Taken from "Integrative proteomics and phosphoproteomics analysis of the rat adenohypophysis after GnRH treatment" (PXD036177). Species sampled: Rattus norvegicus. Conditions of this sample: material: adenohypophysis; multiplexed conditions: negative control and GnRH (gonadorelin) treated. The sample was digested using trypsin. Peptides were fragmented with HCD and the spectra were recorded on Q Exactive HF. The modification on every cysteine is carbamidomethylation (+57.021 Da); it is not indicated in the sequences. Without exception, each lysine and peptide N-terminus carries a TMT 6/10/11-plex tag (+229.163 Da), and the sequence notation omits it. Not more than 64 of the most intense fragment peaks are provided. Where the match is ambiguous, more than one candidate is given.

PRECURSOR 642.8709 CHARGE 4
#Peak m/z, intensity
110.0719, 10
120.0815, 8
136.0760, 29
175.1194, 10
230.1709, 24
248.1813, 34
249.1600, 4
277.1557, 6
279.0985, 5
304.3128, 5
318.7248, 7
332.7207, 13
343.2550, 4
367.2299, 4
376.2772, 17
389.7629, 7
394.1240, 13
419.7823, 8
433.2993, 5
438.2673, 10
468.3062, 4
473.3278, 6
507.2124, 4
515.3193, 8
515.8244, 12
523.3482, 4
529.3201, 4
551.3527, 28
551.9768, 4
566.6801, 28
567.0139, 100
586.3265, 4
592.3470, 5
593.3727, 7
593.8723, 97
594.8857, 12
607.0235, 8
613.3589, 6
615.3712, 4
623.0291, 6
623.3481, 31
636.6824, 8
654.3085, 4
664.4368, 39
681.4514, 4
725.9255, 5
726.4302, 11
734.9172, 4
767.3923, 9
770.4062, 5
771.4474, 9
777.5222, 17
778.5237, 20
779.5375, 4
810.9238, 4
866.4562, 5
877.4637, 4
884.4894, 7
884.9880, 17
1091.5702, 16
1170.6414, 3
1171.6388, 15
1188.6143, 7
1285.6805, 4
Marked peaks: immonium Y 136.0760 | y1 175.1194 | intact tag 230.1709 | b4 2+ 419.7823 | b5 2+ 468.3062 | b8 2+ 593.8723 | y5 654.3085 | y6 767.3923 | y7 866.4562 | y9 1091.5702 | y10 1188.6143 | y11 1285.6805
Best candidate: KPPGPPPGPPPPQVLQMYGR
Reliability: high, 99%
Other candidates: none
PTMs: only the fixed ones | Formula: C114[13C]8H192N28[15N]2O28S | Theoretical neutral mass: 2567.4452 Da | Mass error: +3.6 ppm | Bond coverage: 10 of 19 | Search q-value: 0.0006 | Organism: Rattus norvegicus | Order taken from the database: K1-G4, P6-G8, P12-Q13, Q16-G19